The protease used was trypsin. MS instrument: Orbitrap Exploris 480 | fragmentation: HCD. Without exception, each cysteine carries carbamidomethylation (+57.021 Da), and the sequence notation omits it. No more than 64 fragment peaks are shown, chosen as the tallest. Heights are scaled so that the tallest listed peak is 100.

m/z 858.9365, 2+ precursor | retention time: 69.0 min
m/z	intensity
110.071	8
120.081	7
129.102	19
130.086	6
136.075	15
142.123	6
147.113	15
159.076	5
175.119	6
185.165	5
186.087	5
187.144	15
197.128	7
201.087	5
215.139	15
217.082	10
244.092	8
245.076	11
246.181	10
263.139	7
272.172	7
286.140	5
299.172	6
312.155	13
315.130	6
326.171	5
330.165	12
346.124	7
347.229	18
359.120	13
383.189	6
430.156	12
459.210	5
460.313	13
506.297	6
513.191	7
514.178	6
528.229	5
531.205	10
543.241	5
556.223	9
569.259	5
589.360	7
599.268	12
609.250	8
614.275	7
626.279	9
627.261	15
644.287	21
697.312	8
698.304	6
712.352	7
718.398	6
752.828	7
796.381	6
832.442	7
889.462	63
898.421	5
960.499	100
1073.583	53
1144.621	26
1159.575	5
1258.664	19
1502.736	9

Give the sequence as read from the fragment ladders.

The precursor m/z of 858.9365 at charge 2+ translates to a neutral mass of 1715.858 Da.

y series from the C-terminal end, starting value H2O + H+ (19.018):
y1 147.113: +128.095 = K
y2 246.181: +99.068 = V
y3 347.229: +101.048 = T
y4 460.313: +113.084 = L/I
y5 589.360: +129.047 = E
y6 718.398: +129.038 = E
y7 832.442: +114.044 = N
y8 889.462: +57.020 = G
y9 960.499: +71.037 = A
y10 1073.583: +113.084 = L/I
y11 1144.621: +71.038 = A
y12 1258.664: +114.043 = N
y14 1502.736: +244.072 = possibly D + E, or M(+15.99) + P (order not shown)
From the last y ion up to MH+: 214.13 = possibly L/I + T (order not shown)

b series, N-terminal end first, starting from the mass of a proton (1.007):
b2 215.139: +214.132 = possibly L/I + T (order not shown)
b3 330.165: +115.026 = D
b4 459.210: +129.045 = E
b6 644.287: +185.077 = possibly A + N, or G + Q (order not shown)

These steps get as far as [214.132]DENALAGNEELTVK, leaving the gaps open. L stands for leucine or isoleucine, which have the same mass.

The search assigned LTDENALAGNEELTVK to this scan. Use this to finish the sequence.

LT accounts for the 214.132 gap (calc. 214.132).
Peptide mass: 1715.858 Da (calculated).

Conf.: confident, 99%
Annotated peaks: 129.10 (y1-H2O+), 130.09 (y1-NH3+), 147.11 (y1+), 186.09 (int NA), 187.14 (a2+), 197.13 (b2-H2O+), 215.14 (b2+), 217.08 (int TD), 244.09 (int EN), 245.08 (int DE), 246.18 (y2+), 299.17 (int NAL), 312.16 (b3-H2O+), 315.13 (int ENA), 330.17 (b3+), 346.12 (int TDE), 347.23 (y3+), 359.12 (int DEN), 430.16 (int DENA), 459.21 (b4+), 460.31 (y4+), 556.22 (b5-NH3+), 589.36 (y5+), 626.28 (b6-H2O+), 627.26 (b6-NH3+), 644.29 (b6+), 718.40 (y6+), 832.44 (y7+), 889.46 (y8+), 960.50 (y9+), 1073.58 (y10+), 1144.62 (y11+), 1258.66 (y12+), 1502.74 (y14+)